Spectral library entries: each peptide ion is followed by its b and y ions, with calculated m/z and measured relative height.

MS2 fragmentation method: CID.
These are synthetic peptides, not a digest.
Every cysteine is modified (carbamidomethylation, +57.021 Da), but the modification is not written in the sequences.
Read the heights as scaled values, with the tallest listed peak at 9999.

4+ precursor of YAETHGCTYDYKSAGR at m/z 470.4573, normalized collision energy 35
152.092 [17] <y3^2>
173.440 [67] <y5^3>
175.119 [85] <y1>
195.608 [79] <y4^2>
232.140 [82] <y2>
235.108 [1681] <b2>
259.656 [224] <y5^2>
266.136 [17] <y7^3>
301.632 [155] <b5^2>
303.178 [365] <y3>
320.491 [60] <y8^3>
330.143 [70] <b6^2>
341.188 [9999] <y6^2>
354.173 [52] <y9^3>
364.150 [341] <b3>
390.210 [2981] <y4>
398.701 [213] <y7^2>
407.517 [132] <y10^3>
410.158 [716] <b7^2>
426.524 [277] <y11^3>
460.682 [141] <b8^2>
465.198 [111] <b4>
480.233 [198] <y8^2>
497.207 [66] <b12^3>
518.305 [382] <y5>
526.217 [68] <b13^3>
599.727 [7973] <b10^2>
602.257 [340] <b5>
610.772 [195] <y10^2>
639.283 [1317] <y11^2>
659.278 [108] <b6>
681.259 [154] <b11^2>
681.368 [154] <y6>
707.812 [273] <y12^2>
745.306 [58] <b12^2>
758.336 [168] <y13^2>
796.395 [53] <y7>
819.309 [217] <b7>
824.341 [9] <b14^2>
858.376 [3] <y15^2>
920.357 [250] <b8>
959.458 [2] <y8>
1060.506 [6] <y9>
1083.420 [26] <b9>
1198.447 [135] <b10>
1361.510 [21] <b11>

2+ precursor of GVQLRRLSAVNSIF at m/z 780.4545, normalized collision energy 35
279.170 [501] <y2>
285.156 [622] <b3>
366.202 [86] <y3>
398.240 [399] <b4>
412.267 [215] <b7^2>
455.783 [605] <b8^2>
480.245 [275] <y4>
491.301 [972] <b9^2>
503.788 [281] <y9^2>
540.835 [1189] <b10^2>
554.341 [1959] <b5>
579.314 [260] <y5>
581.838 [467] <y10^2>
597.857 [3672] <b11^2>
638.380 [883] <y11^2>
641.373 [9999] <b12^2>
650.351 [2406] <y6>
697.915 [9770] <b13^2>
702.410 [621] <y12^2>
710.442 [1167] <b6>
737.383 [784] <y7>
751.944 [578] <y13^2>
823.526 [496] <b7>
850.467 [268] <y8>
910.558 [226] <b8>
981.595 [317] <b9>
1006.568 [2212] <y9>
1080.664 [968] <b10>
1162.669 [209] <y10>
1194.707 [100] <b11>
1275.753 [112] <y11>
1281.739 [177] <b12>
1394.823 [33] <b13>
1403.812 [43] <y12>

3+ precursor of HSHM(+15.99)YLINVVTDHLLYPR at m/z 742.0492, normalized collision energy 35
218.121 [27] <y3^2>
225.098 [524] <b2>
255.100 [187] <b4^2>
272.172 [1210] <y2>
331.205 [234] <y5^2>
336.632 [136] <b5^2>
362.157 [130] <b3>
393.174 [424] <b6^2>
435.235 [1171] <y3>
449.716 [463] <b7^2>
457.248 [454] <y7^2>
506.737 [2236] <b8^2>
507.772 [701] <y8^2>
509.193 [460] <b4>
548.319 [1869] <y4>
556.271 [2514] <b9^2>
557.306 [1141] <y9^2>
656.329 [1028] <b11^2>
661.403 [2070] <y5>
663.862 [690] <y11^2>
672.256 [967] <b5>
713.843 [3183] <b12^2>
776.946 [596] <y13^2>
782.372 [1335] <b13^2>
785.340 [643] <b6>
798.462 [1498] <y6>
838.914 [704] <b14^2>
895.456 [1017] <b15^2>
898.424 [735] <b7>
913.489 [9999] <y7>
931.995 [1647] <y15^2>
976.988 [1374] <b16^2>
1000.525 [2075] <y16^2>
1012.467 [1025] <b8>
1014.537 [1992] <y8>
1025.514 [542] <b17^2>
1044.041 [770] <y17^2>
1111.535 [541] <b9>
1113.605 [988] <y9>
1210.604 [1027] <b10>
1212.674 [733] <y10>
1311.651 [102] <b11>
1326.716 [344] <y11>
1426.678 [204] <b12>
1439.801 [78] <y12>
1552.885 [69] <y13>
1715.948 [31] <y14>

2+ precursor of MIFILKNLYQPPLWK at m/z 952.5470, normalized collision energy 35
333.192 [484] <y2>
392.200 [1053] <b3>
446.276 [89] <y3>
466.255 [332] <y7^2>
487.299 [201] <b8^2>
505.284 [1243] <b4>
543.329 [601] <y4>
618.368 [882] <b5>
640.382 [9999] <y5>
681.386 [109] <b11^2>
700.408 [246] <y11^2>
729.913 [267] <b12^2>
746.463 [238] <b6>
756.951 [399] <y12^2>
768.440 [801] <y6>
786.455 [250] <b13^2>
830.485 [1299] <y13^2>
860.506 [514] <b7>
879.494 [577] <b14^2>
931.504 [2422] <y7>
973.590 [705] <b8>
1044.588 [888] <y8>
1136.654 [745] <b9>
1158.631 [3654] <y9>
1264.712 [5019] <b10>
1286.726 [1803] <y10>
1361.765 [172] <b11>
1399.810 [892] <y11>
1458.818 [61] <b12>
1512.894 [118] <y12>
1571.902 [637] <b13>
1659.962 [78] <y13>
1757.981 [85] <b14>

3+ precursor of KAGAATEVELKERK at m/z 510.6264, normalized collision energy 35
147.113 [42] <y1>
152.111 [2] <y2^2>
200.121 [74] <b5^2>
200.139 [74] <b2>
250.645 [5] <b6^2>
257.161 [36] <b3>
280.679 [71] <y4^2>
303.214 [301] <y2>
315.166 [28] <b7^2>
328.198 [214] <b4>
337.221 [818] <y5^2>
399.235 [77] <b5>
401.743 [104] <y6^2>
429.222 [81] <b9^2>
432.257 [558] <y3>
451.277 [702] <y7^2>
485.764 [168] <b10^2>
500.283 [75] <b6>
549.811 [49] <b11^2>
560.352 [529] <y4>
566.322 [262] <y9^2>
601.841 [553] <y10^2>
614.333 [299] <b12^2>
629.325 [571] <b7>
637.359 [575] <y11^2>
665.870 [2058] <y12^2>
673.436 [497] <y5>
692.383 [1521] <b13^2>
701.388 [9999] <y13^2>
728.394 [179] <b8>
802.478 [236] <y6>
857.436 [379] <b9>
901.547 [96] <y7>
970.520 [90] <b10>
1030.589 [63] <y8>
1098.615 [6] <b11>
1131.637 [46] <y9>
1202.674 [14] <y10>
1227.658 [5] <b12>
1273.711 [17] <y11>

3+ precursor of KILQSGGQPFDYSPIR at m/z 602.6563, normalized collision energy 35
175.119 [65] <y1>
178.139 [9] <b3^2>
193.132 [25] <y3^2>
242.168 [430] <b4^2>
242.186 [430] <b2>
288.203 [73] <y2>
314.195 [94] <b6^2>
318.179 [206] <y5^2>
342.706 [439] <b7^2>
355.270 [698] <b3>
385.256 [1015] <y3>
406.735 [887] <b8^2>
449.227 [191] <y7^2>
455.261 [1180] <b9^2>
472.288 [2849] <y4>
483.329 [682] <b4>
497.753 [9999] <y8^2>
528.795 [1908] <b10^2>
561.783 [385] <y9^2>
570.361 [1153] <b5>
586.309 [3286] <b11^2>
590.293 [2098] <y10^2>
618.804 [187] <y11^2>
627.382 [167] <b6>
635.351 [3144] <y5>
662.320 [1221] <y12^2>
667.841 [2074] <b12^2>
684.404 [572] <b7>
711.357 [1011] <b13^2>
726.349 [1159] <y13^2>
750.378 [5097] <y6>
759.883 [186] <b14^2>
782.891 [556] <y14^2>
812.462 [7392] <b8>
816.425 [959] <b15^2>
839.433 [493] <y15^2>
897.446 [635] <y7>
909.515 [311] <b9>
994.499 [2247] <y8>
1056.584 [159] <b10>
1122.558 [19] <y9>
1171.611 [105] <b11>
1421.706 [25] <b13>
1451.691 [21] <y13>

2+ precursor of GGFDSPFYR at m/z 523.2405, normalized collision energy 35
175.119 [587] <y1>
262.119 [1383] <b3>
291.655 [50] <y4^2>
335.171 [73] <y5^2>
338.182 [770] <y2>
377.146 [3681] <b4>
464.178 [4641] <b5>
466.219 [4731] <y7^2>
485.251 [655] <y3>
494.730 [133] <y8^2>
561.230 [192] <b6>
582.303 [9999] <y4>
669.336 [7607] <y5>
708.299 [373] <b7>
784.362 [5908] <y6>
871.362 [932] <b8>
931.431 [200] <y7>
988.452 [1] <y8>

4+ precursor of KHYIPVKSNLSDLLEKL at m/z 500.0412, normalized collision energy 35
181.441 [13] <b4^3>
195.123 [25] <y3^2>
215.116 [51] <b3^2>
251.665 [399] <y4^2>
260.197 [963] <y2>
266.161 [42] <b2>
271.658 [646] <b4^2>
289.513 [21] <b7^3>
308.207 [692] <y5^2>
318.524 [14] <b8^3>
320.184 [88] <b5^2>
356.538 [99] <b9^3>
365.721 [529] <y6^2>
369.719 [467] <b6^2>
389.239 [2351] <y3>
420.578 [72] <y11^3>
429.224 [258] <b3>
453.601 [58] <y12^3>
477.282 [286] <b8^2>
485.952 [1415] <y13^3>
499.280 [9] <b13^3>
502.324 [1116] <y4>
523.647 [166] <y14^3>
534.303 [202] <b9^2>
542.309 [877] <b4>
566.316 [43] <y10^2>
590.846 [1490] <b10^2>
615.408 [915] <y5>
622.688 [2092] <b16^3>
623.688 [964] <y16^3>
630.364 [65] <y11^2>
634.362 [1113] <b11^2>
639.361 [173] <b5>
691.875 [9999] <b12^2>
728.424 [1251] <y13^2>
730.435 [1716] <y6>
738.430 [79] <b6>
748.417 [1891] <b13^2>
804.959 [402] <b14^2>
817.467 [245] <y7>
866.498 [58] <y15^2>
866.525 [58] <b7>
869.480 [1745] <b15^2>
930.551 [2] <y8>
953.557 [7] <b8>
1067.600 [11] <b9>
1180.684 [1] <b10>
1259.721 [1] <y11>